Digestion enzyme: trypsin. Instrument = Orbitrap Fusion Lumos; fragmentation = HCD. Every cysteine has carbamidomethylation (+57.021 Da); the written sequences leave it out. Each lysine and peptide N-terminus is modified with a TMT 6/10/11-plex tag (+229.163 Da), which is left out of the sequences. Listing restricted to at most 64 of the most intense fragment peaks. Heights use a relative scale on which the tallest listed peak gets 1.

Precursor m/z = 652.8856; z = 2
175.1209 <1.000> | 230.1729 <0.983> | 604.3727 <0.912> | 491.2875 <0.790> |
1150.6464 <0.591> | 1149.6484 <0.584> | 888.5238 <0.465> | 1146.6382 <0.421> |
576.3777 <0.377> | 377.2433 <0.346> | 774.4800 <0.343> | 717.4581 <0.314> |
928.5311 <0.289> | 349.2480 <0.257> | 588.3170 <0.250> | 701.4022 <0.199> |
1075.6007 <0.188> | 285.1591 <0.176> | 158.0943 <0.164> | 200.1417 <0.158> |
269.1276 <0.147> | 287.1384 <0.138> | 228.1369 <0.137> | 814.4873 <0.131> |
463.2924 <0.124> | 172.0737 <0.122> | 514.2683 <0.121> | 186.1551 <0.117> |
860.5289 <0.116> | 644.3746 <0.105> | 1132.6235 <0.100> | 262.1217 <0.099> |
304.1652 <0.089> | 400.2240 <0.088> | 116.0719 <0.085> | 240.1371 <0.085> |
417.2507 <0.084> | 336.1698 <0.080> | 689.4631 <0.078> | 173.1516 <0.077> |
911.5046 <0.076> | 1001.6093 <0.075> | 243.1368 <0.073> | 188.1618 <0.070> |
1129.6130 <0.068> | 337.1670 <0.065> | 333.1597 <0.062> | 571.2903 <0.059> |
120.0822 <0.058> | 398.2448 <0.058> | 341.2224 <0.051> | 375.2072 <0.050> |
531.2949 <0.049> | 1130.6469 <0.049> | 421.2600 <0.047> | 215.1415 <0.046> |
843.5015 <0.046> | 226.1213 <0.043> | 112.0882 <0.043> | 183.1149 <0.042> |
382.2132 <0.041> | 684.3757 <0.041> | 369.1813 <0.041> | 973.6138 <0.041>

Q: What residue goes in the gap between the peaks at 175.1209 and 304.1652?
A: The observed gap, 129.0443, agrees with the residue mass of glutamate (E), 129.0426.

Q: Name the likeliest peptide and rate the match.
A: FNLIGNLER - high

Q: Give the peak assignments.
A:
- y(1) +R, 175.1209
- y(2) +E, 304.1652
- y(3) +L, 417.2507
- y(4) +N, 531.2949
- y(5) +G, 588.3170
- y(6) +I, 701.4022
- y(7) +L, 814.4873
- y(8) +N, 928.5311
- b(1) +F, 377.2433
- b(2) +N, 491.2875
- b(3) +L, 604.3727
- b(4) +I, 717.4581
- b(5) +G, 774.4800
- b(6) +N, 888.5238
- b(7) +L, 1001.6093
- b(8) +E, 1130.6469
- y(1)-NH3, 158.0943
- y(2)-NH3, 287.1384
- y(3)-NH3, 400.2240
- y(4)-NH3, 514.2683
- y(5)-NH3, 571.2903
- y(6)-NH3, 684.3757
- y(8)-NH3, 911.5046
- a(1), 349.2480
- a(2), 463.2924
- a(3), 576.3777
- a(4), 689.4631
- a(6), 860.5289
- a(7), 973.6138
- prec-NH3^2, 644.3746
- int. GN, 172.0737
- int. NL-CO, 200.1417
- int. LE-CO, 215.1415
- int. NL, 228.1369
- int. LE, 243.1368
- int. IGN, 285.1591
- int. NLI, 341.2224
- int. NLIG, 398.2448
- Imm-R-NH3, 112.0882
- Imm-F, 120.0822
- intact tag, 230.1729

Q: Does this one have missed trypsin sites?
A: No, none.

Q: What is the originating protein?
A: Iron-containing alcohol dehydrogenase (Dhaf_0514, B8FUT5), residues 295 to 303.